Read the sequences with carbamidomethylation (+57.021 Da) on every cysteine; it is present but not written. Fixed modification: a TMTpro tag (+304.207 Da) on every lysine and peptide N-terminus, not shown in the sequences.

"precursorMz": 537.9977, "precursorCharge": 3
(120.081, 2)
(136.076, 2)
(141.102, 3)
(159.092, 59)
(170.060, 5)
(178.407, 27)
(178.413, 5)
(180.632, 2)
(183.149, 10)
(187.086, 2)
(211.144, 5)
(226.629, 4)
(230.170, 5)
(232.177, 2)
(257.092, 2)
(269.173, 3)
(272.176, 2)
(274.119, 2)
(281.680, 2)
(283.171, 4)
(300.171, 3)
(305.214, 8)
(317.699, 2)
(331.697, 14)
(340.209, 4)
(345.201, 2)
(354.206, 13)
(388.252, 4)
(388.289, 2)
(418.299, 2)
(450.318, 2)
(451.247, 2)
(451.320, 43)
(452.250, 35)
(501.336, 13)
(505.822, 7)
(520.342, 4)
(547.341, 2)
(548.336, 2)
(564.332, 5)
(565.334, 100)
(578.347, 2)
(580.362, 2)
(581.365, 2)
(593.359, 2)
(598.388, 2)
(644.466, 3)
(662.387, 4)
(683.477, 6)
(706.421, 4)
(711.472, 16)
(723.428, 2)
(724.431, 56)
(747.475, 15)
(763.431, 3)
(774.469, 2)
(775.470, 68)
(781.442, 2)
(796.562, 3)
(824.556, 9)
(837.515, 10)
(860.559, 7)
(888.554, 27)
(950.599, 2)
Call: M[Oxidation]LPLIWSK 0.99
Modifications: oxidation on M1
Formula: C64[13C]14H128N12[15N]4O17S
Explained intensity: 78%
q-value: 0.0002
From protein: Condensin complex subunit 1 (NCAPD2, Q15021)
Position in protein: 678-685
Precursor neutral mass: 1610.971 Da
Order taken from the database: W6-S7
Annotated peaks:
  159.092 immonium W
  183.149 internal LP-CO
  211.144 internal LP
  272.176 internal IW-CO
  274.119 internal WS
  300.171 internal IW
  305.214 tag ion
  354.206 y3-NH3++
  451.320 y1
  452.250 b1
  501.336 b2-CH4SO
  520.342 y2-H2O
  565.334 b2
  598.388 b3-CH4SO
  662.387 b3
  706.421 y3-H2O
  711.472 b4-CH4SO
  724.431 y3
  747.475 a4
  775.470 b4
  824.556 b5-CH4SO
  837.515 y4
  860.559 a5
  888.554 b5
  950.599 y5

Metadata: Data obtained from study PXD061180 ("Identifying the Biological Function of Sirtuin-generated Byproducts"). The sample was sourced from Homo sapiens. Conditions of this sample: strain: HCT116; material: cell lysate; extract: soluble fraction after 48-58 °C heat gradient; multiplexed treatments: water control, O-acetyl-ADP-ribose, ADP-ribose, nicotinamide, NAD, AMP (1 mM each). Protease used: trypsin. How were the spectra acquired? On Orbitrap Fusion Lumos, using HCD.